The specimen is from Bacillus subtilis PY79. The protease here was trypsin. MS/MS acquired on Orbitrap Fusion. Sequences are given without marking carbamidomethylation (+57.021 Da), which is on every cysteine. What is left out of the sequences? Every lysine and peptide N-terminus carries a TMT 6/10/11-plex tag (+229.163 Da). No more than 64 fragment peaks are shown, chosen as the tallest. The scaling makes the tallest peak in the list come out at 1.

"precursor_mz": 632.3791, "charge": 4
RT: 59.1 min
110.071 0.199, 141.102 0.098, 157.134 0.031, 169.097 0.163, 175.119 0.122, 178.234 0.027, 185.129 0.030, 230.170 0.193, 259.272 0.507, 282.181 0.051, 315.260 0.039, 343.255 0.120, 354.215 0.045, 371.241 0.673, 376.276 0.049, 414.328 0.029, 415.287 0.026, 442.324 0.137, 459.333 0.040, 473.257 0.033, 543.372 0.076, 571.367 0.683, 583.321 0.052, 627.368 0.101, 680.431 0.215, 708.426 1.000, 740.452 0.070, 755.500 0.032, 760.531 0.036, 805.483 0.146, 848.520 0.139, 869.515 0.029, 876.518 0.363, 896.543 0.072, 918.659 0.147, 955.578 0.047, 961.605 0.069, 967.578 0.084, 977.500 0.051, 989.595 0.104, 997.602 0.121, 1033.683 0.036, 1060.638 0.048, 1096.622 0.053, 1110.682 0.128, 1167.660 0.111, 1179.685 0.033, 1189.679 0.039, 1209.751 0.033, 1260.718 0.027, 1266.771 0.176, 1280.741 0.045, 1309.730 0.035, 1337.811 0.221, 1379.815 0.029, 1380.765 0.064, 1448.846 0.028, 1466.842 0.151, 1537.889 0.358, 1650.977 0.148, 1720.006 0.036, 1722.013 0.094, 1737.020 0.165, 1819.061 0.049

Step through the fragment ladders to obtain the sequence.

Precursor m/z 632.3791, charge 4+, neutral mass 2525.487 Da.

Here is the y series, read from the C-terminus and starting from water plus a proton (19.018):
y1 175.119: +156.101 = R
y3 371.241: +196.122 = a gap, perhaps P + V
y5 583.321: +212.080 = a gap, perhaps D + P
y7 997.602: +414.281 = a gap, perhaps G + K(+229.16)
y8 1110.682: +113.080 = L/I
y9 1209.751: +99.069 = V
y10 1266.771: +57.020 = G
y11 1337.811: +71.040 = A
y12 1466.842: +129.031 = E
y13 1537.889: +71.047 = A
y14 1650.977: +113.088 = L/I
y15 1722.013: +71.036 = A
y16 1819.061: +97.048 = P
Last y -> MH+ (whole peptide): 707.43 = an unresolved gap

b ladder, starting at 1.007 for a proton, read from the N-terminus:
b1 343.255: +342.248 = L/I with the terminal +229.16
b2 442.324: +99.069 = V
b3 571.367: +129.043 = E
b4 708.426: +137.059 = H
b5 805.483: +97.057 = P
b6 876.518: +71.035 = A
b7 989.595: +113.077 = L/I
b8 1060.638: +71.043 = A
b9 1189.679: +129.041 = E
b10 1260.718: +71.039 = A

Partial sequence: LVEHPALAEAGVL[414.281][212.080][196.122]R. I and L are not distinguished.

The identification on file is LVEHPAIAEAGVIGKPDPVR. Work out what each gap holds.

414.281 = GK(+229.16) (calculated 414.279)
212.080 = PD (calculated 212.080)
196.122 = PV (calculated 196.121)
Total: 2525.474 Da calculated, 2525.487 Da from the precursor.

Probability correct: 90%
Fragment ions:
ion	m/z
y1	175.119
y3	371.241
y5	583.321
y7	997.602
y8	1110.682
y9	1209.751
y10	1266.771
y11	1337.811
y12	1466.842
y13	1537.889
y14	1650.977
y15	1722.013
y16	1819.061
b1	343.255
b2	442.324
b3	571.367
b4	708.426
b5	805.483
b6	876.518
b7	989.595
b8	1060.638
b9	1189.679
b10	1260.718
y3-NH3	354.215
y12-H2O	1448.846
a1	315.260
a2	414.328
a3	543.372
a4	680.431
a6	848.520
a7	961.605
int PA-CO	141.102
int AI-CO	157.134
int PA	169.097
int AI	185.129
int PAI	282.181
int GK	415.287
int GKPD	627.368
immonium H	110.071
cleaved tag	230.170